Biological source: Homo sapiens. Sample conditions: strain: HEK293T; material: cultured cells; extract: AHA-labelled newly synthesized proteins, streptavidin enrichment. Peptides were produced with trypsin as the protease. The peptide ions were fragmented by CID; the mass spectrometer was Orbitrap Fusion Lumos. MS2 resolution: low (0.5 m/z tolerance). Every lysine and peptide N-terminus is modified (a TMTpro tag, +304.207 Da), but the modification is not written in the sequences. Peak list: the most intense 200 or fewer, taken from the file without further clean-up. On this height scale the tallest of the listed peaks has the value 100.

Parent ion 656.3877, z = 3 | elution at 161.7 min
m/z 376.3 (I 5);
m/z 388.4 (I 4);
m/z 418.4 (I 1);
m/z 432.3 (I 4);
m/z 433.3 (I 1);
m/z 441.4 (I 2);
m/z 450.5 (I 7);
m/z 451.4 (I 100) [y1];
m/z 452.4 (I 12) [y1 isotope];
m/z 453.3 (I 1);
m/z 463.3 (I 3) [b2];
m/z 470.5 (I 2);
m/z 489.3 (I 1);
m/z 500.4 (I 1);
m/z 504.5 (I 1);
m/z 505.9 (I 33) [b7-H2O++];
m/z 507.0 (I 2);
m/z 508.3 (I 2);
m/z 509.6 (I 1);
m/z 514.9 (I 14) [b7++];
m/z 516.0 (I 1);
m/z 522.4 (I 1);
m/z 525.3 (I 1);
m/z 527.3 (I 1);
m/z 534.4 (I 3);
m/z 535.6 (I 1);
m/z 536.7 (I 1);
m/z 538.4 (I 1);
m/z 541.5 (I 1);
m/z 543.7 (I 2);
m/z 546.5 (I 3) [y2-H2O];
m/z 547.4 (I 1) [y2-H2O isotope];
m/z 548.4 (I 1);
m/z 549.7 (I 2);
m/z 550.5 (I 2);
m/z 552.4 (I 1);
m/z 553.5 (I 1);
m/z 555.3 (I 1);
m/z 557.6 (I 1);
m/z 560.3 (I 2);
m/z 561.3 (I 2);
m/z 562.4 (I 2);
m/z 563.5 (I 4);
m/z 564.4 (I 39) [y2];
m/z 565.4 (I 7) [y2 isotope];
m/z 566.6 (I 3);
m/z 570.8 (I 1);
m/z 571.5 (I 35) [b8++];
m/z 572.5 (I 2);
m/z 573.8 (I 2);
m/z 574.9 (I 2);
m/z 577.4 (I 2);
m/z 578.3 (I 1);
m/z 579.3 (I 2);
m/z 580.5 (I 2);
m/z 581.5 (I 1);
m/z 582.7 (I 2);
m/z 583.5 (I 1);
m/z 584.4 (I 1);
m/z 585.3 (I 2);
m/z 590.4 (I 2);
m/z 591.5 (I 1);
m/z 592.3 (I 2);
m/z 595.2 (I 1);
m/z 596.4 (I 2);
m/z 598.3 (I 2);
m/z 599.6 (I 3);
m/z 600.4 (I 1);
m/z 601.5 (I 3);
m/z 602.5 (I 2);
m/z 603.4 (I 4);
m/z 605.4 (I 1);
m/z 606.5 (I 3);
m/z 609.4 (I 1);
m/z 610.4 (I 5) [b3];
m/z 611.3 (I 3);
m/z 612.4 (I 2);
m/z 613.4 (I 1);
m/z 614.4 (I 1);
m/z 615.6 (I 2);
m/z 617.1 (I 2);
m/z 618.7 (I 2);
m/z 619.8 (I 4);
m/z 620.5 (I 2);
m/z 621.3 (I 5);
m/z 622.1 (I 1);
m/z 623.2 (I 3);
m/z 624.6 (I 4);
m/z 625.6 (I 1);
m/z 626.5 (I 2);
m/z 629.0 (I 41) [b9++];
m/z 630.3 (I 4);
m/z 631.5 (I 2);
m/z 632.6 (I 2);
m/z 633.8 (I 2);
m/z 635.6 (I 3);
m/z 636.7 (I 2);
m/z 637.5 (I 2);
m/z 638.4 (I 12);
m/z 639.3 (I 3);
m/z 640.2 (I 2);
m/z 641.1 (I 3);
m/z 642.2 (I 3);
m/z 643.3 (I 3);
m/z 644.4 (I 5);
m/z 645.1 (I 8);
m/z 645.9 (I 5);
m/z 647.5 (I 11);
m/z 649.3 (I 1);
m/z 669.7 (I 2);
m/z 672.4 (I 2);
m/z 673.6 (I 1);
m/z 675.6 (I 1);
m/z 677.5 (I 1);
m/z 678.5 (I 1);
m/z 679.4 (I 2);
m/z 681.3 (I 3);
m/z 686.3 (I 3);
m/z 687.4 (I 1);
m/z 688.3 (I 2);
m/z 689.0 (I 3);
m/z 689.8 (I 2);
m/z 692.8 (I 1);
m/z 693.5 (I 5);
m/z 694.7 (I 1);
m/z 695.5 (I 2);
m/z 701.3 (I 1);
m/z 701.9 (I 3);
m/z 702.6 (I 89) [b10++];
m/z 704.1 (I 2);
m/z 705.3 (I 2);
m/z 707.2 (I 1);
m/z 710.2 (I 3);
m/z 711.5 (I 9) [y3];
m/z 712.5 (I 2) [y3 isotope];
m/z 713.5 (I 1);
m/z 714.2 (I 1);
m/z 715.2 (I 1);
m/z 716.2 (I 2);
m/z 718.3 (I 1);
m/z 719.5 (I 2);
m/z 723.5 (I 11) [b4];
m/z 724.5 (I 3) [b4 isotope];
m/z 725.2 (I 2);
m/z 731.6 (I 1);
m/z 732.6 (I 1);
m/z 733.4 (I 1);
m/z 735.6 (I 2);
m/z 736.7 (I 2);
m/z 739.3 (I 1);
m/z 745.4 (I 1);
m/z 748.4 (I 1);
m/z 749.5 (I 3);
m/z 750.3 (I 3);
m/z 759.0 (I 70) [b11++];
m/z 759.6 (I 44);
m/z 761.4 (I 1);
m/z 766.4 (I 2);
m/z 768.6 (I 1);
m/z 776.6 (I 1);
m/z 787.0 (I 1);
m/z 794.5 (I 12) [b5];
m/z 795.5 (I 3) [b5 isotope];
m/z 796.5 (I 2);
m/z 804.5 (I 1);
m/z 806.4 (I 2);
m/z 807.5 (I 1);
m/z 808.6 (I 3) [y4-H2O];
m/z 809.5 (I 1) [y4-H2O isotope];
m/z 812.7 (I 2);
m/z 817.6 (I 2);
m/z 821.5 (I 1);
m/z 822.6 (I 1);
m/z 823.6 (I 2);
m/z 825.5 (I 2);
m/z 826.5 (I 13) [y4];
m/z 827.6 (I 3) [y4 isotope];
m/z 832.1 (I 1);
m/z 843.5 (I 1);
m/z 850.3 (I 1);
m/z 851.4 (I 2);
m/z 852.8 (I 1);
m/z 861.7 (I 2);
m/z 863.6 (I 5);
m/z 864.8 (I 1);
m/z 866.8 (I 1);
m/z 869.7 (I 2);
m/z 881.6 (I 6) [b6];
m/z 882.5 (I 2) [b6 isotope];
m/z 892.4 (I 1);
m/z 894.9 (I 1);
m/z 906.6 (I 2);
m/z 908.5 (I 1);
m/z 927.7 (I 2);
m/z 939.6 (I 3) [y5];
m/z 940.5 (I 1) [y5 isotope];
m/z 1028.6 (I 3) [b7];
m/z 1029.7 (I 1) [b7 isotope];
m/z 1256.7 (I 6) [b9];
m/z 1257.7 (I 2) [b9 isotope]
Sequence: TGFIASFLDFLK (confidence 99%)
Elemental formula: C83[13C]14H149N15[15N]4O23 | Monoisotopic mass: 1966.1425 Da | Mass error: -0.6 ppm | Intensity explained: 57% | Bonds covered: 10 of 11 | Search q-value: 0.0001 | Organism: Homo sapiens